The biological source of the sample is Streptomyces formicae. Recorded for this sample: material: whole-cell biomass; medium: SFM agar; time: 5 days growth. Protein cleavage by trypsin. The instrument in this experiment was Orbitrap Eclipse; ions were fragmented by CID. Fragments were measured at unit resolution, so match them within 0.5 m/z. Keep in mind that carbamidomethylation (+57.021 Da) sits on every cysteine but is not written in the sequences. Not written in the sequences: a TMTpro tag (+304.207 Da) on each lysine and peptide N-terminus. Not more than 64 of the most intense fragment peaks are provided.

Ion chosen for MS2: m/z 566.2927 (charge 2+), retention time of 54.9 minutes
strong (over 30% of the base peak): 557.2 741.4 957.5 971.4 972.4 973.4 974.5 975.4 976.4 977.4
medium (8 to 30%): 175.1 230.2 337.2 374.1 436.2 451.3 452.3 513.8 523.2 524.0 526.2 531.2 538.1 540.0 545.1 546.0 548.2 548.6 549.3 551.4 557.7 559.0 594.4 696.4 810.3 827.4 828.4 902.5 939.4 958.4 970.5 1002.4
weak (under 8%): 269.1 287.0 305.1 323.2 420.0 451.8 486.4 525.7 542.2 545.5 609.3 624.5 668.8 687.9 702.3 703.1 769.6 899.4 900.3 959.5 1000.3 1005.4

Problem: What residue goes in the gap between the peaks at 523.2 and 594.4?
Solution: The interval measures 71.2 and matches alanine (A), residue mass 71.0.

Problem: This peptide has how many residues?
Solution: Length: 7 residues.

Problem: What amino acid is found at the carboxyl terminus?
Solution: Arginine [R].

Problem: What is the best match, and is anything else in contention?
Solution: MSAFSER
ID confidence: high

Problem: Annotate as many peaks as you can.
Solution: 175.1 y1 | 609.3 y5 | 305.1 y5^2+ | 696.4 y6 | 436.2 b1 | 523.2 b2 | 594.4 b3 | 741.4 b4 | 828.4 b5 | 957.5 b6 | 287.0 y2-NH3 | 374.1 y3-NH3 | 810.3 b5-H2O | 939.4 b6-H2O | 557.2 precursor-H2O^2+ | 958.4 b6 13C

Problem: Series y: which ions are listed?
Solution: y1, y5 and y6.

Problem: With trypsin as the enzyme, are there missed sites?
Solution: The peptide contains none.

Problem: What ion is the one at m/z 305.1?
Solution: For m/z 305.1, the assignment is y5^2+: the last 5 residues (AFSER), charge 2+.